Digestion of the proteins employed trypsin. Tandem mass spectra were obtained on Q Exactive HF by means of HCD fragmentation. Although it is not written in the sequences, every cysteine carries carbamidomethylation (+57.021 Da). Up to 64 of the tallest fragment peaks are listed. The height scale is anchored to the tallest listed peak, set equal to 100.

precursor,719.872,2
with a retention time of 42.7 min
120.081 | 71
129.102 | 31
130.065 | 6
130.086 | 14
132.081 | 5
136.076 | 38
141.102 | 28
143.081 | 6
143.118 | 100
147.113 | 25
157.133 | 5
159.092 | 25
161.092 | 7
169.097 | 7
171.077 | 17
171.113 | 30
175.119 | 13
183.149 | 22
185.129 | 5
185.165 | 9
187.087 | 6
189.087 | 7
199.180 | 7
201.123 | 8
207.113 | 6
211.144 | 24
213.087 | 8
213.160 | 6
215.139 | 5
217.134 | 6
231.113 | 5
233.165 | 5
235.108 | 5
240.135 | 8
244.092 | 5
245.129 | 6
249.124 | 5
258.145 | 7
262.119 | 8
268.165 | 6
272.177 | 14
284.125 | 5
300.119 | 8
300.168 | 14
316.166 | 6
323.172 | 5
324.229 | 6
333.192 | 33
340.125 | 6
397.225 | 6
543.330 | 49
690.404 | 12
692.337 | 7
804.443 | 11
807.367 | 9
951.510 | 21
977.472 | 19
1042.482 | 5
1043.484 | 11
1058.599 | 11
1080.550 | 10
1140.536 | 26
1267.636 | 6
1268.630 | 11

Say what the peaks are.
147.113 -> y1, 333.192 -> y2, 543.330 -> y4, 690.404 -> y5, 804.443 -> y6, 951.510 -> y7, 1080.550 -> y8, 1268.630 -> y10, 171.113 -> b2, 258.145 -> b3, 129.102 -> y1-H2O, 130.086 -> y1-NH3, 316.166 -> y2-NH3, 240.135 -> b3-H2O, 143.118 -> a2, 161.092 -> int(ST-CO), 171.077 -> int(ST-H2O), 183.149 -> int(PI-CO), 189.087 -> int(ST), 201.123 -> int(IS), 211.144 -> int(PI), 217.134 -> int(FP-CO), 245.129 -> int(FP), 262.119 -> int(FN), 272.177 -> int(IW-CO), 300.168 -> int(IW), 397.225 -> int(PIW), 120.081 -> imm F, 159.092 -> imm W

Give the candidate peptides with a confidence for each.
GISTEFNFPIWK (very strong, 99%)